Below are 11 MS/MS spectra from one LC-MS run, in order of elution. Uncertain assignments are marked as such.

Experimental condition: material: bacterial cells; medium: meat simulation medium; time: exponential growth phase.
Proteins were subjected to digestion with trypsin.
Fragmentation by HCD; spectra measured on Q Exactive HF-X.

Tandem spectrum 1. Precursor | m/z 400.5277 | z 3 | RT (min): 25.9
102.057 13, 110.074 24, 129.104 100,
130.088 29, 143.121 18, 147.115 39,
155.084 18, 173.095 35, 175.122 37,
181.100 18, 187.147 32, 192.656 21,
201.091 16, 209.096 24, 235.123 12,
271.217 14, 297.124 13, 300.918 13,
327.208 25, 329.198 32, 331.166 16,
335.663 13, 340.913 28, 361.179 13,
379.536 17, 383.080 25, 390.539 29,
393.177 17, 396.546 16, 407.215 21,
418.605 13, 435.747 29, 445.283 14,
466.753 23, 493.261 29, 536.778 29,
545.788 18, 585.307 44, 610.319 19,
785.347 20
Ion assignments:
  175.122 y1+ +R
  329.198 y3+ +PG
  335.663 y6++ +GM[Oxidation]H
  785.347 y7+ +D
  393.177 y7++
  201.091 b2+ +AE
  361.179 y7-CH4SO++
  173.095 a2+
  102.057 immonium E
  110.074 immonium H
What it could be:
#1 AETLDGM[Oxidation]HPGR (prob. 99%)
Calculated mass: 1198.5401 Da; Mass error: +17.6 ppm; Cleavages seen: 5 of 10; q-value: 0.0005; From protein: Phenylalanine--tRNA ligase beta subunit (pheT, A0AAW8RFV6); Residues: 651-661; Protein's organism: Carnobacterium divergens

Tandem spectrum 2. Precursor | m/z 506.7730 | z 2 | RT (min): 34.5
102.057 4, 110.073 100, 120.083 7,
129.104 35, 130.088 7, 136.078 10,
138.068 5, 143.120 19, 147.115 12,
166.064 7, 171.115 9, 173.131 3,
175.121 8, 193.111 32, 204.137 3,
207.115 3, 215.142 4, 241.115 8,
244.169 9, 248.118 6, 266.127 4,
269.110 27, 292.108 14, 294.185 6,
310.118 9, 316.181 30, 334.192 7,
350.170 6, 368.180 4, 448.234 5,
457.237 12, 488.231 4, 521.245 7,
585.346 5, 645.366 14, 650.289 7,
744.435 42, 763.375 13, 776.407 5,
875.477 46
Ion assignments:
  645.366 y5+
  744.435 y6+ +V
  875.477 y7+ +M
  269.110 b2+ +HM
  368.180 b3+ +V
  448.234 b7++
  350.170 b3-H2O+
  241.115 a2+
  102.057 immonium E
  110.073 immonium H
What it could be:
#1 HMVIREEV (prob. 98%)
Calculated mass: 1011.5172 Da; Mass error: +14.1 ppm; Cleavages seen: 4 of 7; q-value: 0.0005; From protein: Small ribosomal subunit protein bS6 (rpsF, A0A2R8A4M3); Residues: 92-99; Protein's organism: Carnobacterium divergens

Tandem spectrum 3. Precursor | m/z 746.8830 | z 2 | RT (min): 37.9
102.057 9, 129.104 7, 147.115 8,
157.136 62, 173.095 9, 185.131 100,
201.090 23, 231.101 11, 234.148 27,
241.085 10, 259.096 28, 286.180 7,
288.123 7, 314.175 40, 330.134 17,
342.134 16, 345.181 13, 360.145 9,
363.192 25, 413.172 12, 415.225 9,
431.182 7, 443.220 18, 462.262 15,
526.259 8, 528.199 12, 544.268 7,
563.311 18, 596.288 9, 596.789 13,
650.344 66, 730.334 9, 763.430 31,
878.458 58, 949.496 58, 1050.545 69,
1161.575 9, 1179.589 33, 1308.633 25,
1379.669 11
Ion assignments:
  147.115 y1+ +K
  234.148 y2+ +S
  363.192 y3+ +E
  462.262 y4+ +V
  563.311 y5+ +T
  650.344 y6+ +S
  763.430 y7+ +I
  878.458 y8+ +D
  949.496 y9+ +A
  1050.545 y10+ +T
  1179.589 y11+ +E
  1308.633 y12+ +E
  1379.669 y13+ +A
  185.131 b2+ +LA
  314.175 b3+ +E
  443.220 b4+ +E
  544.268 b5+ +T
  730.334 b7+ +AD
  129.104 y1-H2O+
  345.181 y3-H2O+
  1161.575 y11-H2O+
  526.259 b5-H2O+
  157.136 a2+
  286.180 a3+
  415.225 a4+
  173.095 int TA
  201.090 int AE
  231.101 int ET
  241.085 int EE-H2O
  259.096 int EE
  288.123 int TAD
  330.134 int AEE
  342.134 int EET-H2O
  360.145 int EET
  431.182 int AEET
  102.057 immonium E
What it could be:
#1 LAEETADISTVESK (prob. 99%)
Calculated mass: 1491.7304 Da; Mass error: +14.1 ppm; Cleavages seen: 13 of 13; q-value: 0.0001; From protein: Translation initiation factor IF-3 (infC, A0A2R7ZZZ8); Residues: 142-155; Protein's organism: Carnobacterium divergens

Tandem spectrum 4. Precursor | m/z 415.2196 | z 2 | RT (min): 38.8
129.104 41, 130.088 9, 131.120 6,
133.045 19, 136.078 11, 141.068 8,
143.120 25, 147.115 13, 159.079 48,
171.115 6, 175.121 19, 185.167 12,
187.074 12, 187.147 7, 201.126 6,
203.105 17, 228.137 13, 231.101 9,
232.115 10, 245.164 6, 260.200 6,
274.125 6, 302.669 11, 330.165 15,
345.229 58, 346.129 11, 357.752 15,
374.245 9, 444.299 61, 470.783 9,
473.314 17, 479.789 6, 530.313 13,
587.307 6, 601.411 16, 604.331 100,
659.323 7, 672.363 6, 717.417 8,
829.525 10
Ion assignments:
  147.115 y1+ +K
  659.323 y5+
  330.165 y5++
  171.115 b2+ +GL
  130.088 y1-NH3+
  143.120 a2+
What it could be:
#1 GLPDWNK (prob. 60%)

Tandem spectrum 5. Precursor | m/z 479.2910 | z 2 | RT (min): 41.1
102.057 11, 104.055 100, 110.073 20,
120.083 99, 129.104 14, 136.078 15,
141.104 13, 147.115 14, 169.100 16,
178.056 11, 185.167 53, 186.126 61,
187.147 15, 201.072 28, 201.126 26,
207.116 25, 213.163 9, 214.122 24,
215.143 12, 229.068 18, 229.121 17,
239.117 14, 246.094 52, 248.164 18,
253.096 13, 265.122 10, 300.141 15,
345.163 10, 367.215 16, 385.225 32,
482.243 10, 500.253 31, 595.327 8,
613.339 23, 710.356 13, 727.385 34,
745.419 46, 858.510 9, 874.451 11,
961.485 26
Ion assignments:
  147.115 y1+ +K
  745.419 y6+
  858.510 y7+ +I
  213.163 b2+ +VI
  727.385 y6-H2O+
  185.167 a2+
  102.057 immonium E
What it could be:
#1 VIEENLLK (prob. 90%)
Calculated mass: 956.5542 Da; Mass error: +13.8 ppm; Cleavages seen: 3 of 7; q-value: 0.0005; From protein: ATP-dependent DNA helicase (pcrA, A0AAW8R718); Residues: 365-372; Protein's organism: Carnobacterium divergens

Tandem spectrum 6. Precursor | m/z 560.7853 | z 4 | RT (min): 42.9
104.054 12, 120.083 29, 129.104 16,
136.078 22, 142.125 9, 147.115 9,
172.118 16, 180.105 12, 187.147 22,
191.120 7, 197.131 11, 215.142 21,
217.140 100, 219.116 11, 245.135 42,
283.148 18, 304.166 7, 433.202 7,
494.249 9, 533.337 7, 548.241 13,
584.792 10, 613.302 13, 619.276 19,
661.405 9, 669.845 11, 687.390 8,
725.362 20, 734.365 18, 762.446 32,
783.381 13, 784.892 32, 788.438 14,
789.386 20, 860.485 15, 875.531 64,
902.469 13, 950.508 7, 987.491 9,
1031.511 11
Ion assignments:
  147.115 y1+ +K
  987.491 y8+
  494.249 y8++
  283.148 a2+
  120.083 immonium F
  136.078 immonium Y
What it could be:
#1 FYTPDGFKPVTPSDYSYKK (prob. 60%)

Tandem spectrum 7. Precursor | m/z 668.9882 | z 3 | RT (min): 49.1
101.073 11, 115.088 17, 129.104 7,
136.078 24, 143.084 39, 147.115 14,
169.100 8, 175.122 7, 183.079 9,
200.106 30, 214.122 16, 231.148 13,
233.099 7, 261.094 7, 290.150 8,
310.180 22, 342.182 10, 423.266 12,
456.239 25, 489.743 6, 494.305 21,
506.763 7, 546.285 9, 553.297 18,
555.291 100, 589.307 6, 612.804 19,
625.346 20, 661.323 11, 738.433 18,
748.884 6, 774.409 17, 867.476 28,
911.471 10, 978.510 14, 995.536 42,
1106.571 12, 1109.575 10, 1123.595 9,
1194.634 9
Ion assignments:
  147.115 y1+ +K
  748.884 y13++
  136.078 immonium Y
What it could be:
#1 ESYEMDYDQVANAITKK (prob. 60%)

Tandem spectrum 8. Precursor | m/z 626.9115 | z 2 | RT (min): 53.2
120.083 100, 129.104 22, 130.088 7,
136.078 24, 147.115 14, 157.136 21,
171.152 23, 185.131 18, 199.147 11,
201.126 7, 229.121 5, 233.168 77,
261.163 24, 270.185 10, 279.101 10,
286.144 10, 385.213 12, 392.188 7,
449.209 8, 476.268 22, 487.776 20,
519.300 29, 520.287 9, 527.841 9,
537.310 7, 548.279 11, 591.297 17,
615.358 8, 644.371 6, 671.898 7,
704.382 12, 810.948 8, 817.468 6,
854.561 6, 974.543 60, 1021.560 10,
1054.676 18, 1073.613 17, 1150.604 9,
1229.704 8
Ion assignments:
  147.115 y1+ +K
  854.561 y7+
  1054.676 y9+ +SL
  527.841 y9++
  199.147 b2+ +VV
  129.104 y1-H2O+
  130.088 y1-NH3+
  171.152 a2+
What it could be:
#1 VVSLLDRLPLK (prob. 90%)
Calculated mass: 1251.7915 Da; Mass error: +13.6 ppm; Cleavages seen: 3 of 10; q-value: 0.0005
Likely interfering peptide: LAEADTKEGFLLDGFPR [z=3] - b2+ 185.131, b4+ 385.213, y4+ 476.268, y5+ 591.297, y6+ 704.382, y7+ 817.468, y9+ 1021.560, y10+ 1150.604

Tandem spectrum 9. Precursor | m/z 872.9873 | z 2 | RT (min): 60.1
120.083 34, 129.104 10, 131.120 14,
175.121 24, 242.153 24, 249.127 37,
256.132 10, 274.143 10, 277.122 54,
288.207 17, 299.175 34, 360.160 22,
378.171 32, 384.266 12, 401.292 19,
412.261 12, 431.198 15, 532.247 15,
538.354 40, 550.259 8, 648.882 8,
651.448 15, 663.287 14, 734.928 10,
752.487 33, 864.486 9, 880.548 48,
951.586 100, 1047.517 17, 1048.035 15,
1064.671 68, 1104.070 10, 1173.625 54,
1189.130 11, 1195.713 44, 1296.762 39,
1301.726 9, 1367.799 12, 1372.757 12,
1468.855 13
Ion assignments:
  175.121 y1+ +R
  288.207 y2+ +L
  401.292 y3+ +L
  538.354 y4+ +H
  752.487 y6+ +TI
  880.548 y7+ +Q
  951.586 y8+ +A
  1064.671 y9+ +L
  1195.713 y10+ +M
  1296.762 y11+ +T
  648.882 y11++
  1367.799 y12+ +A
  1468.855 y13+ +T
  734.928 y13++
  277.122 b2+ +FE
  378.171 b3+ +T
  550.259 b5+ +AT
  384.266 y3-NH3+
  360.160 b3-H2O+
  431.198 b4-H2O+
  532.247 b5-H2O+
  663.287 b6-H2O+
  249.127 a2+
  256.132 int TAT-H2O
  274.143 int TAT
  120.083 immonium F
What it could be:
#1 FETATMLAQTIHLLR (prob. 99%)
Calculated mass: 1743.9342 Da; Mass error: +14.8 ppm; Cleavages seen: 12 of 14; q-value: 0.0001; From protein: Alpha,alpha-phosphotrehalase (treC, A0A7Z8D0K5); Residues: 340-354; Protein's organism: Carnobacterium divergens

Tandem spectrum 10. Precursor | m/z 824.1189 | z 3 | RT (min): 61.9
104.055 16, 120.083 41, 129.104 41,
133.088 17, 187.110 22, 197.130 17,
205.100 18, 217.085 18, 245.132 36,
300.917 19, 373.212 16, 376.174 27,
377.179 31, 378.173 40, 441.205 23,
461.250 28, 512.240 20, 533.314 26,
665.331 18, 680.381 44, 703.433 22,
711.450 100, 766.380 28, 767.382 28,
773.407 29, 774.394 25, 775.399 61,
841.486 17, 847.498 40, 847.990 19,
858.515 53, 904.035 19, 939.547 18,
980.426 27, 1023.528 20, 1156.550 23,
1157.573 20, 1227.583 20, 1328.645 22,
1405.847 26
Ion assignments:
  711.450 y6+
  1405.847 y12+
  841.486 y14++ +FE
  187.110 b2+ +VS
  120.083 immonium F
What it could be:
#1 VSESLSWFEPEILEIPPEKLK (prob. 60%)

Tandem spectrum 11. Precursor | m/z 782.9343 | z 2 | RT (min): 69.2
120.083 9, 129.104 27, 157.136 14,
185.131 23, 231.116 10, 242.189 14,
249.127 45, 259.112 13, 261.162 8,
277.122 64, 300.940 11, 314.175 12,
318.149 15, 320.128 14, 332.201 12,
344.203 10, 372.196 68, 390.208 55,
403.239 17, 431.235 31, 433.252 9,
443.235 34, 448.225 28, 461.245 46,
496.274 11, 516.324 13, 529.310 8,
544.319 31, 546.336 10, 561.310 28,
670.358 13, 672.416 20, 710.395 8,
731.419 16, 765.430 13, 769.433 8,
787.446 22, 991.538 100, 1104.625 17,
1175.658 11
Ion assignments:
  320.128 y2+ +DW
  448.225 y3+ +K
  561.310 y4+ +L
  731.419 y6+ +GI
  991.538 y8+ +PY
  496.274 y8++
  1104.625 y9+ +L
  1175.658 y10+ +A
  277.122 b2+ +EF
  390.208 b3+ +L
  461.245 b4+ +A
  259.112 b2-H2O+
  372.196 b3-H2O+
  443.235 b4-H2O+
  249.127 a2+
  433.252 a4+
  157.136 int LA-CO
  185.131 int LA
  242.189 int LK
  261.162 int FL
  318.149 int PYG
  332.201 int FLA
  431.235 int LPYG
  544.319 int PYGIL
  672.416 int PYGILK
  120.083 immonium F
What it could be:
#1 EFLALPYGILKDW (prob. 99%)
Calculated mass: 1563.8337 Da; Mass error: +13.0 ppm; Cleavages seen: 8 of 12; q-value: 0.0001